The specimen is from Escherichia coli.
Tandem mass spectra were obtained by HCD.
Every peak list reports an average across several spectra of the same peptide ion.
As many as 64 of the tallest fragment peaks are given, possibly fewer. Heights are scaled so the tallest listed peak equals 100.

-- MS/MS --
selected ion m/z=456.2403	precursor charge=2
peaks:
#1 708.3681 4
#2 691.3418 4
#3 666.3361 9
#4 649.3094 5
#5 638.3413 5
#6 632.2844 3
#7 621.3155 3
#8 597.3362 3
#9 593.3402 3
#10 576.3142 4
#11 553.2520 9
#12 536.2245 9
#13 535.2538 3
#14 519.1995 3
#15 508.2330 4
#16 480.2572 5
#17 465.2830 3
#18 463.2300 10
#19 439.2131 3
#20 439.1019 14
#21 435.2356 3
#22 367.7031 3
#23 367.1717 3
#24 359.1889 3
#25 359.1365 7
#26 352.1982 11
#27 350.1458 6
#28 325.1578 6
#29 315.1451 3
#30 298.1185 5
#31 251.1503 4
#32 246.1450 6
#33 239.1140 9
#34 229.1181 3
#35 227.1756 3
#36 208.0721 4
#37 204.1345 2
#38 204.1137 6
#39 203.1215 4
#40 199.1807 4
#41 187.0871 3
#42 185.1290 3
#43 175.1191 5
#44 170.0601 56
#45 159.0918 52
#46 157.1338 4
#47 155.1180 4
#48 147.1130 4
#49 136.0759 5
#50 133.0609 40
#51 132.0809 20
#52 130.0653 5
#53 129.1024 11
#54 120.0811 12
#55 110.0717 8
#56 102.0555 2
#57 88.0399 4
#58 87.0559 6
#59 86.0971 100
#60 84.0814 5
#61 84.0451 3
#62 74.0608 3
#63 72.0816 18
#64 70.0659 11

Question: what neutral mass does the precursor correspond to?
It comes to 910.466 Da, via (m/z − 1.00728) × 2.

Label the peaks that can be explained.
133.0609 (y1 +N), 246.1450 (y2 +I), 597.3362 (y5 +THL), 315.1451 (b2 +WQ), 553.2520 (b4 +TH), 666.3361 (b5 +L), 229.1181 (y2-17), 708.3681 (y6-17), 298.1185 (b2-17), 536.2245 (b4-17), 649.3094 (b5-17), 325.1578 (b5-17^2+), 638.3413 (a5), 199.1807 (int. LI-28), 227.1756 (int. LI), 239.1140 (int. TH), 251.1503 (int. HL), 352.1982 (int. THL), 367.1717 (int. QTH), 465.2830 (int. THLI), 480.2572 (int. QTHL), 74.0608 (immonium T), 84.0451 (immonium Q-17), 86.0971 (immonium L/I), 87.0559 (immonium N), 110.0717 (immonium H), 159.0918 (immonium W)

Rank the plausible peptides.
WQTHLIN (high, 98%)

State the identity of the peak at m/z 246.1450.
m/z 246.1450 corresponds to y2, i.e. the last 2 residues (IN), charge 1+.